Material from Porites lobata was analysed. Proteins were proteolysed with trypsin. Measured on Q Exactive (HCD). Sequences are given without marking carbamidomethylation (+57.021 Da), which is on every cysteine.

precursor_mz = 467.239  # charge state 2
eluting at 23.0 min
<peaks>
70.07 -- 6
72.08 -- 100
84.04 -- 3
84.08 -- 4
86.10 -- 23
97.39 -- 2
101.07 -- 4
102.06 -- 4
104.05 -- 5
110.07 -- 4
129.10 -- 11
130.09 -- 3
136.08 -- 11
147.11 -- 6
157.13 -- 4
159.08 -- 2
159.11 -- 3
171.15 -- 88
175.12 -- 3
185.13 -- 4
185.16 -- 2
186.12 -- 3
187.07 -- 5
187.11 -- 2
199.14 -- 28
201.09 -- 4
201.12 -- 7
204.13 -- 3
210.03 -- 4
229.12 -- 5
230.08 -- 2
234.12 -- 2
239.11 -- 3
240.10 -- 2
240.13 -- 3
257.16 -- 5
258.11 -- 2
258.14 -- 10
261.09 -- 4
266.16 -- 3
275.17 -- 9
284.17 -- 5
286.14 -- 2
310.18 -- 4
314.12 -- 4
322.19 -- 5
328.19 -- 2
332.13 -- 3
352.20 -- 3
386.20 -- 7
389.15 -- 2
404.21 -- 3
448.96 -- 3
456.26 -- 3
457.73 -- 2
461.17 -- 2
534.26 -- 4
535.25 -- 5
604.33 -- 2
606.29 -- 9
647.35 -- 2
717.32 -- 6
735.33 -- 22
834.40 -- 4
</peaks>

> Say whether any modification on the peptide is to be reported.
No, there is none to report.

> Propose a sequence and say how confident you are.
VVEAMEQK [very strong, 99%]

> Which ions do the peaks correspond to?
72.08 immonium V; 84.04 immonium E-18; 84.08 immonium K-17; 101.07 immonium Q; 102.06 immonium E; 104.05 immonium M; 129.10 y1-18; 130.09 y1-17; 147.11 y1; 171.15 a2; 199.14 b2; 201.09 internal EA; 201.12 internal VE-28; 229.12 internal VE; 240.10 internal EQ-18; 257.16 y2-18; 258.11 internal EQ; 258.14 y2-17; 261.09 internal ME; 275.17 y2; 310.18 b3-18; 314.12 internal EAM-18; 328.19 b3; 332.13 internal EAM; 386.20 y3-18; 389.15 internal MEQ; 404.21 y3; 461.17 internal EAME; 535.25 y4; 606.29 y5; 717.32 y6-18; 735.33 y6; 834.40 y7

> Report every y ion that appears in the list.
y1, y2, y3, y4, y5, y6 and y7.

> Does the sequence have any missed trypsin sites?
No, none.

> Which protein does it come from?
14-3-3 domain-containing protein (PLOB_00036840, A0ABN8SBA4), residues 62 to 69 (not unique: other genes encoding it, 1).

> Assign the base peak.
The peak at m/z 72.08 is immonium V: the immonium ion of valine.